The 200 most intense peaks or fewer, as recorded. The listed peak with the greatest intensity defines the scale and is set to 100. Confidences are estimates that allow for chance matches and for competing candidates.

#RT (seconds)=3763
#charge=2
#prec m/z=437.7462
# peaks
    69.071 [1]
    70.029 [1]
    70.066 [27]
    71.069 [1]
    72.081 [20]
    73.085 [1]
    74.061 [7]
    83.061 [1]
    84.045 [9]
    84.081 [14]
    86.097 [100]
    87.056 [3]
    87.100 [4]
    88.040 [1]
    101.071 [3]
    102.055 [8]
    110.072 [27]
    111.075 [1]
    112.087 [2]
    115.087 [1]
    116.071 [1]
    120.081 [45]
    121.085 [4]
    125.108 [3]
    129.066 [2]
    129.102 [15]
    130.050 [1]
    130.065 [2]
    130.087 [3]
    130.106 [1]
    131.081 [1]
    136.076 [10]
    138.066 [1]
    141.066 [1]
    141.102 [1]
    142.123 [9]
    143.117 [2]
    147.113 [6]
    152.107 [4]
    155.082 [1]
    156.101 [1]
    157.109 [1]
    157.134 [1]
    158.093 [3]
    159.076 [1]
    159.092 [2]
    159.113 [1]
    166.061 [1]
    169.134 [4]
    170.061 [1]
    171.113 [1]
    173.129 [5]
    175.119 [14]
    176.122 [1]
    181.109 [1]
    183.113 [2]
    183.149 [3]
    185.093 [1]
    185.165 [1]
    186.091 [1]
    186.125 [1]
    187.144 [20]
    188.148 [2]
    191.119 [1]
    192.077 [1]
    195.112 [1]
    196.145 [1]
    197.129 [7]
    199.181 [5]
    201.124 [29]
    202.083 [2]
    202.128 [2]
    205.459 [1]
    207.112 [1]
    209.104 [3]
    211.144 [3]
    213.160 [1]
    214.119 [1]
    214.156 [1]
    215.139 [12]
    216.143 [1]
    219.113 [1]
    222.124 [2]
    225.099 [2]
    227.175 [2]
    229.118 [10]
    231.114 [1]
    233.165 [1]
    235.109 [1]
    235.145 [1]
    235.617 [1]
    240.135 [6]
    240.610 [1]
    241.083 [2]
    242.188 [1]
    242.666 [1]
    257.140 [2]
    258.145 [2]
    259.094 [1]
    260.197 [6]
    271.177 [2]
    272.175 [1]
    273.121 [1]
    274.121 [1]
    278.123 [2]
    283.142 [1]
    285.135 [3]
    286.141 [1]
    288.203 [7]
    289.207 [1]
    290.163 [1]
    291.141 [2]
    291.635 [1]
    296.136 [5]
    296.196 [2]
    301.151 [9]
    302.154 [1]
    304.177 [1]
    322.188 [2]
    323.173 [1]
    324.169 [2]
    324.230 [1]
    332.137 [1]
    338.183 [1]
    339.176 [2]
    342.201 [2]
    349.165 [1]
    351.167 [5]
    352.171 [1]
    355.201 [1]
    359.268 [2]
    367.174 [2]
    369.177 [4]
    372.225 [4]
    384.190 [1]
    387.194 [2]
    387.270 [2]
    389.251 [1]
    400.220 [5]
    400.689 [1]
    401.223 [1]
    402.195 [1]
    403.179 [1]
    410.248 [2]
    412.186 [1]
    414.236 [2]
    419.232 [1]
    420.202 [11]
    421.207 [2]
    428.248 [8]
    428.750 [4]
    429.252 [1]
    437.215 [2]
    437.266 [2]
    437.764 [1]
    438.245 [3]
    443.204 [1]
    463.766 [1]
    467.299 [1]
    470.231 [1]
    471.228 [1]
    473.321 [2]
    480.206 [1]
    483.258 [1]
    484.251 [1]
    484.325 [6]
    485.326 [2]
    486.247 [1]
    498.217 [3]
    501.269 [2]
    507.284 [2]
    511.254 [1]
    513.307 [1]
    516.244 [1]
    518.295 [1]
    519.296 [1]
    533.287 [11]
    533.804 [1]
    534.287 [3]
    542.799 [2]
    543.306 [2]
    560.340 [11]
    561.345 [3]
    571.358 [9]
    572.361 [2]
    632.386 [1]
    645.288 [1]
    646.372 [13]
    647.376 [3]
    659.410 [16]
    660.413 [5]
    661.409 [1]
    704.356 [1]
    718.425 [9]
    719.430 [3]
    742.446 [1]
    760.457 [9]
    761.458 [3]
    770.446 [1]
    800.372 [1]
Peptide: DILIAC(+71.04)R (prob. 70%)
Measured neutral mass: 873.478 Da
Labelled peaks: 86.097 [imm(L/I)] | 201.124 [a2] | 175.119 [y1] | 646.372 [y5] | 533.287 [y4] | 420.202 [y3] | 229.118 [b2] | 87.100 [imm(L/I) M+1] | 647.376 [y5 M+1] | 158.093 [y1-NH3] | 534.287 [y4 M+1] | 202.128 [a2 M+1] | 421.207 [y3 M+1] | 342.201 [b3] | 112.087 [imm(R-NH3)] | 88.040 [a1] | 349.165 [y2] | 332.137 [y2-NH3] | 402.195 [y3-H2O] | 176.122 [y1 M+1] | 403.179 [y3-NH3] | 157.109 [y1-H2O]

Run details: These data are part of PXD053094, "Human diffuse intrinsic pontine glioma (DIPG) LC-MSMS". The sample originates from Homo sapiens. Sample details: material: anti-Flag immunoprecipitate from whole-cell lysate; extract: Flag affinity pull-down, SDS-PAGE gel bands. The digesting enzyme was trypsin. Setup: Q Exactive HF, HCD.